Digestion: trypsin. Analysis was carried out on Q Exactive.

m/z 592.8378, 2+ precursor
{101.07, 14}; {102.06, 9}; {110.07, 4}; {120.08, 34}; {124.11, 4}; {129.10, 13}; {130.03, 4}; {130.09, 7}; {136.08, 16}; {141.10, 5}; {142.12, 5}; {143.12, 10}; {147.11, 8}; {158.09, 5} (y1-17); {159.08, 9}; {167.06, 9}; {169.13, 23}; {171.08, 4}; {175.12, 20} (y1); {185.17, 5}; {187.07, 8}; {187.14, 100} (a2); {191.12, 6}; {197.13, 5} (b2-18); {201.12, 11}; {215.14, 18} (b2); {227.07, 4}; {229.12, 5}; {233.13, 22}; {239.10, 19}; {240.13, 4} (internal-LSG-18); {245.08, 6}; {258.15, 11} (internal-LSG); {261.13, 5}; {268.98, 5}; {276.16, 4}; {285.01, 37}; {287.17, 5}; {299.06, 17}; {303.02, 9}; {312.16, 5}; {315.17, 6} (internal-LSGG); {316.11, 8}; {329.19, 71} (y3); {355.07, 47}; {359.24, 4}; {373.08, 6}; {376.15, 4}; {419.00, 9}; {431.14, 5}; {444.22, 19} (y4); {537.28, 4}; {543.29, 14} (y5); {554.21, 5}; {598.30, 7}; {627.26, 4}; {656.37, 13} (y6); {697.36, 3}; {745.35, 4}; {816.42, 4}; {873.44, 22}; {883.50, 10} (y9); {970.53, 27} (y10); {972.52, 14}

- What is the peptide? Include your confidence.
  TLSGGIIVN[Deamidated]GPR
Match confidence: very strong, 99%